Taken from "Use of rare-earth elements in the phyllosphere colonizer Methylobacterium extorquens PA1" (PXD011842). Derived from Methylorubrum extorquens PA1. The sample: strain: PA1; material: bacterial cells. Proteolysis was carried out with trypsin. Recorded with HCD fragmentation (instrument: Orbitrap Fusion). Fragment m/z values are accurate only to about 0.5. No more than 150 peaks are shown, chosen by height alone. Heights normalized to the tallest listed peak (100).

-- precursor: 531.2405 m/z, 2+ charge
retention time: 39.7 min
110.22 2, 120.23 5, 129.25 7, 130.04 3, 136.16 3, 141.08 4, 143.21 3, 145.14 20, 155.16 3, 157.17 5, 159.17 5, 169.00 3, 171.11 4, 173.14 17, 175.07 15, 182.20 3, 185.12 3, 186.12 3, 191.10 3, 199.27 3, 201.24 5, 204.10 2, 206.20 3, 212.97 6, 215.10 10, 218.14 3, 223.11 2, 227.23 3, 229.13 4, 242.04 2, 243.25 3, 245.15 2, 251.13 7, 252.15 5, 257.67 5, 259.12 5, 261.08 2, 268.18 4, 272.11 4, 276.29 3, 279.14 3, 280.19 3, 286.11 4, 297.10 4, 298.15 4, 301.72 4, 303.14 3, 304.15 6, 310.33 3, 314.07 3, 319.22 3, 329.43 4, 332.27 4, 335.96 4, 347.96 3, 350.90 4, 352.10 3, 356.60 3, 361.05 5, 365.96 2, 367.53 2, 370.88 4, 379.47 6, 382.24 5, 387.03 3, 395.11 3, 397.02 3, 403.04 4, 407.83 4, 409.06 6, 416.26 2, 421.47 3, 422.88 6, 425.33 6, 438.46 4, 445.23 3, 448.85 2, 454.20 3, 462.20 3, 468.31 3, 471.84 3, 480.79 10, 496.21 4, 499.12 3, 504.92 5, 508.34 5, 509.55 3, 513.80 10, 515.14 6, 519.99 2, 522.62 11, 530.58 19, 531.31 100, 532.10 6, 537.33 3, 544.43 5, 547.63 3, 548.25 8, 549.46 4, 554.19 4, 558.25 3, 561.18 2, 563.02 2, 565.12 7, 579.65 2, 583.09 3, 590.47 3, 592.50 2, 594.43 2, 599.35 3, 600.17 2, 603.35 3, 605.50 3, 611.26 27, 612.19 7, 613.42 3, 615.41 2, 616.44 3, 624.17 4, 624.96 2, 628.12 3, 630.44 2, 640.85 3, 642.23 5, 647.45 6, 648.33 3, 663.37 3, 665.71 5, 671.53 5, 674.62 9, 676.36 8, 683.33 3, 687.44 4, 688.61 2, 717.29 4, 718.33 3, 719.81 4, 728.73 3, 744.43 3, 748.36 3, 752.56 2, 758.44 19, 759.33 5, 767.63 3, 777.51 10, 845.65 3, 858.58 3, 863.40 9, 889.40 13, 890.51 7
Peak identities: 136.16 = immonium Y, 145.14 = a2, 157.17 = y1-H2O, 173.14 = b2, 175.07 = y1, 286.11 = b3-H2O, 480.79 = y8^2+, 522.62 = precursor-H2O^2+, 554.19 = y4, 611.26 = y5, 612.19 = y5 isotope, 758.44 = y6, 759.33 = y6 isotope, 889.40 = y7, 890.51 = y7 isotope
Match: TAMFGSYER
Confidence in the match: confident, 99%
Molecular formula: C46H68N12O15S; Monoisotopic mass: 1060.4648 Da; Intensity explained: 21%; Bond coverage: 6 of 8; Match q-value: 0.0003